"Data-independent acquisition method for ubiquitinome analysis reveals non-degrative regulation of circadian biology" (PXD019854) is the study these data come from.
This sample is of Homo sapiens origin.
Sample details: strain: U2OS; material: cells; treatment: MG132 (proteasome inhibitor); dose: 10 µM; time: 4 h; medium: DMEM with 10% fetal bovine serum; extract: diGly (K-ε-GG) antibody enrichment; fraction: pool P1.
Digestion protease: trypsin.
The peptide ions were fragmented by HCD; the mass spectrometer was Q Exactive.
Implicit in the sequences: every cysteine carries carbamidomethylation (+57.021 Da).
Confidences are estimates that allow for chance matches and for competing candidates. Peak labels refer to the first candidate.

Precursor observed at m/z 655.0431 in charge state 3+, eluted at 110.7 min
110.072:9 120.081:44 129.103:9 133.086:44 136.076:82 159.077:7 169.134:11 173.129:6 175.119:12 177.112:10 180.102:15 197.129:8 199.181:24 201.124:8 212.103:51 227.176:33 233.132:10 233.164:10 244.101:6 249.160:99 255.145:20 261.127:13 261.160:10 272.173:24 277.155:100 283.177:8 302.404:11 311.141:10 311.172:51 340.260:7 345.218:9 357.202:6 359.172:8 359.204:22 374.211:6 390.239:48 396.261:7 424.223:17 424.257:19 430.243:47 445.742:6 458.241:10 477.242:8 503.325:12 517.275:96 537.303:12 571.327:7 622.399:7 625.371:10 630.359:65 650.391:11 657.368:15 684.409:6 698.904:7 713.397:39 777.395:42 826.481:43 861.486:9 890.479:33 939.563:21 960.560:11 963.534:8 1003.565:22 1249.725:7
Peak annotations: imm F 120.081 | imm Y 136.076 | SA internal 159.077 | LS-28 internal 173.129 | y1 175.119 | LL-28 internal 199.181 | LS internal 201.124 | PN internal 212.103 | LL internal 227.176 | LM[Oxidation]-28 internal 233.132 | LF-28 internal 233.164 | a2 249.160 | y2-17 255.145 | LM[Oxidation] internal 261.127 | LF internal 261.160 | y2 272.173 | b2 277.155 | PNV internal 311.172 | LLL internal 340.260 | FPN internal 359.172 | y3 359.204 | LLM[Oxidation] internal 374.211 | b3 390.239 | PNVL internal 424.257 | y4 430.243 | y8^2 445.742 | FPNV internal 458.241 | b4 503.325 | y5 517.275 | a5 622.399 | y12-64^2 625.371 | y6 630.359 | b5 650.391 | y12^2 657.368 | y7-64 713.397 | y7 777.395 | y8-64 826.481 | b7 861.486 | y8 890.479 | y9-64 939.563 | b8 960.560 | y9 1003.565 | y12-64 1249.725
Suggested sequence: YLLLFPNVLLM[Oxidation]LSASPR
Conf.: confident
Next best: nothing close
Error: +3.2 ppm | Protein: Rho guanine nucleotide exchange factor 7 (ARHGEF7, Q14155) | Position in protein: 500-516 | Residues the ladder does not order: Y1-L2, P6-N7